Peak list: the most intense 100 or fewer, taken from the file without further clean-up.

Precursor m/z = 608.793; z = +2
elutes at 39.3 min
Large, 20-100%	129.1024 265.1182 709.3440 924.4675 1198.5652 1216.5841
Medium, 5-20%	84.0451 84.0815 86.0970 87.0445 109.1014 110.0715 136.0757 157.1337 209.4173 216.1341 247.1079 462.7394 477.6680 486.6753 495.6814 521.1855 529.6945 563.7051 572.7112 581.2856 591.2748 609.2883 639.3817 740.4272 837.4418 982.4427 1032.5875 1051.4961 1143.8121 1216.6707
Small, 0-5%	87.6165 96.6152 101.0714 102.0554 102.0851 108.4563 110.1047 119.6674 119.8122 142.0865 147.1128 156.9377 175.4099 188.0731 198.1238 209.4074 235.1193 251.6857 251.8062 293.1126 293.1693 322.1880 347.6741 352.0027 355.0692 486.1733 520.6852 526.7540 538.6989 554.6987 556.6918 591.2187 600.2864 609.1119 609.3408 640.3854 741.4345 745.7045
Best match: EYSKQMQRF (0.99)
Chemical formula: C53H81N15O16S
Calculated monoisotopic mass: 1215.5706 Da
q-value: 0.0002
Observed mass: 1215.571 Da
Fragment assignments: 84.0451 (immonium E-H2O), 84.0815 (immonium K-NH3), 101.0714 (immonium Q), 102.0554 (a1), 136.0757 (immonium Y), 265.1182 (a2), 293.1126 (b2), 322.1880 (y2), 462.7394 (y7++), 581.2856 (y4), 709.3440 (y5), 837.4418 (y6), 924.4675 (y7), 1051.4961 (b8), 1216.5841 (precursor)

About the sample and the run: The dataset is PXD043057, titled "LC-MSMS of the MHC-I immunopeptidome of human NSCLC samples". Species: Homo sapiens. Sample details: material: lung tumor tissue; clinical group: non-small cell lung carcinoma; extract: MHC class I immunoprecipitation (W6/32), eluted peptides. These peptides were analyzed without prior protease digestion. Acquisition was done on orbitrap.